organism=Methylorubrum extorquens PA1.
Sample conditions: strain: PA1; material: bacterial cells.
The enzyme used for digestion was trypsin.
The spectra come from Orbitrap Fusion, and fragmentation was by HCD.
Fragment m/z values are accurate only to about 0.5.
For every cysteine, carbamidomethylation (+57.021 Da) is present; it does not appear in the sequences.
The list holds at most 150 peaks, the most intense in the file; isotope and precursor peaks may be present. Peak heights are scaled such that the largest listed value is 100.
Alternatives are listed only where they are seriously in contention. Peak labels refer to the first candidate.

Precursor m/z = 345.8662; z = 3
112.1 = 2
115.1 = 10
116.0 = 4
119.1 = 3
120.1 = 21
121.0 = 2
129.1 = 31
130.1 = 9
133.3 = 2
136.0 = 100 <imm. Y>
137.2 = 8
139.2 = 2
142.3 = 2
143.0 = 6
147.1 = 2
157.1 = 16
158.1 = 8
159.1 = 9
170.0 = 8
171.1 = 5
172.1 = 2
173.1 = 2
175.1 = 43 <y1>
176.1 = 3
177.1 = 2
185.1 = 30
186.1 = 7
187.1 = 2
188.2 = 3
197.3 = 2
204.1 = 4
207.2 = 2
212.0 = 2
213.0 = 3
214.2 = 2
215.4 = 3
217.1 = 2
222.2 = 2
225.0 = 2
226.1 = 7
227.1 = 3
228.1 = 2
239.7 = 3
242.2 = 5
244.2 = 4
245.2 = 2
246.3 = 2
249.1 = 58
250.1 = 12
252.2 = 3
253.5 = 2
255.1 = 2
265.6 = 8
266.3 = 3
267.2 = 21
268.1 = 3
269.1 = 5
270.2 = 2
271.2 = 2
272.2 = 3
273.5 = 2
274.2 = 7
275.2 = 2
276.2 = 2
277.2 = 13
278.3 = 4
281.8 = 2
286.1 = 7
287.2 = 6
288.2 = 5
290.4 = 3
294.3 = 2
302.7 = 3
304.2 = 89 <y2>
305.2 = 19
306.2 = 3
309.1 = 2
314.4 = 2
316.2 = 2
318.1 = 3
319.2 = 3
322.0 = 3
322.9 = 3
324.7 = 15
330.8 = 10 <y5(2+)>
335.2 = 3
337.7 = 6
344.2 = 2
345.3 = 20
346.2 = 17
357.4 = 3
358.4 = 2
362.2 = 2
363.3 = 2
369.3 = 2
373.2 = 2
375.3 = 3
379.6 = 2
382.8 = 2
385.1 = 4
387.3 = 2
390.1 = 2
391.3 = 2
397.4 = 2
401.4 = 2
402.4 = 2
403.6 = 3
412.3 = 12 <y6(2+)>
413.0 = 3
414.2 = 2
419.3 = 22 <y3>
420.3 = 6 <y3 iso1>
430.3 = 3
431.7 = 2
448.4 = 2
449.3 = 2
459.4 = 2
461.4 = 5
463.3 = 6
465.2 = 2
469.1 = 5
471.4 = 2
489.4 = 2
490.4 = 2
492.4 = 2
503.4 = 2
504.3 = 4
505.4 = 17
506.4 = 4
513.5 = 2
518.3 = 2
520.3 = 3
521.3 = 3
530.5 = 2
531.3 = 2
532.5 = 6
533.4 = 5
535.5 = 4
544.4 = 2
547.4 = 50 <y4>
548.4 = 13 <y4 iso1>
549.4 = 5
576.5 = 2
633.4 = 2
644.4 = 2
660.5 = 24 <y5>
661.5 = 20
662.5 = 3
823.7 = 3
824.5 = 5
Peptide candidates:
  VLYLKDER | near certain
PTMs: none
Calculated mass: 1034.5760 Da
Error: +0.7 ppm
Intensity explained: 34%
Bond coverage: 6 of 7
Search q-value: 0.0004
Species: Methylorubrum extorquens
Order not shown by the fragments: V1-L2